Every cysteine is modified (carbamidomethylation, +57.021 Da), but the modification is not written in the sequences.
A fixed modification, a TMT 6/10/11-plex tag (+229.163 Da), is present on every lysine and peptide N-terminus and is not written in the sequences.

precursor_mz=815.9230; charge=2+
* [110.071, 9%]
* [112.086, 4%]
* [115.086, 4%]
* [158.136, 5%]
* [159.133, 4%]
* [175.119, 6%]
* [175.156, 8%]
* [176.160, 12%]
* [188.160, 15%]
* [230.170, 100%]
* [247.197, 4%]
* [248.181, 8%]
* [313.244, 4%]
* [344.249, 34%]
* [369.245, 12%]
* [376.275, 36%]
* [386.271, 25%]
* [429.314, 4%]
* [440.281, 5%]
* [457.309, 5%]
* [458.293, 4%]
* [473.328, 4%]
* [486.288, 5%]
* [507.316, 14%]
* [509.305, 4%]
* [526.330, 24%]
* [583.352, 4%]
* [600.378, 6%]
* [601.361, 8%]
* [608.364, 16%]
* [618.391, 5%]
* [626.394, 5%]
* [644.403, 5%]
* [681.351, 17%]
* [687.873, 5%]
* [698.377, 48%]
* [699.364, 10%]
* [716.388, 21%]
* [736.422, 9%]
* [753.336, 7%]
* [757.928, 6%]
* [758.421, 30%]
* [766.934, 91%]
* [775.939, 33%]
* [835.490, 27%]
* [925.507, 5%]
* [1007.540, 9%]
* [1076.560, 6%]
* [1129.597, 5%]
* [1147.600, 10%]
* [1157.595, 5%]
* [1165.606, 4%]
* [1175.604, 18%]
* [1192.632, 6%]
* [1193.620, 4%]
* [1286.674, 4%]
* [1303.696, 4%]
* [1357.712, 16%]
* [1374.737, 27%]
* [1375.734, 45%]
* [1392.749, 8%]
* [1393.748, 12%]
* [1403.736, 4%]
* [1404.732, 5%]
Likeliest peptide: RAS[+79.9663]GDVQTMK
Reliability: 0.99
Molecular formula: C59[13C]8H118N17[15N]2O23PS
Monoisotopic mass: 1629.8315 Da
Precursor error: -0.1 ppm
Backbone bonds with an ion: 8 of 9
Source protein: DENN domain-containing protein 4C (DENND4C, Q5VZ89)
Protein positions: 1611-1620
Taxon: Homo sapiens
Measured neutral mass: 1629.831 Da
Residues the ladder does not order: G4-D5
Peak assignments:
376.28  y1
507.32  y2
608.36  y3
736.42  y4
835.49  y5
1007.54  y7
386.27  b1
457.31  b2
1076.56  y8-H3PO4
1147.60  y9-H3PO4
440.28  b2-NH3
526.33  b3-H3PO4
583.35  b4-H3PO4
698.38  b5-H3PO4
925.51  b7-H3PO4
1157.60  b9-H3PO4
429.31  a2
766.93  precursor-H3PO4^2+
112.09  imm. R-NH3
230.17  tag ion

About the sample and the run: Origin (species): Homo sapiens. Recorded for this sample: strain: KKU-213; material: biliary tract cancer cells; extract: IMAC phosphopeptide enrichment. The peptides come from proteins digested with trypsin. Analysis was carried out on Q Exactive.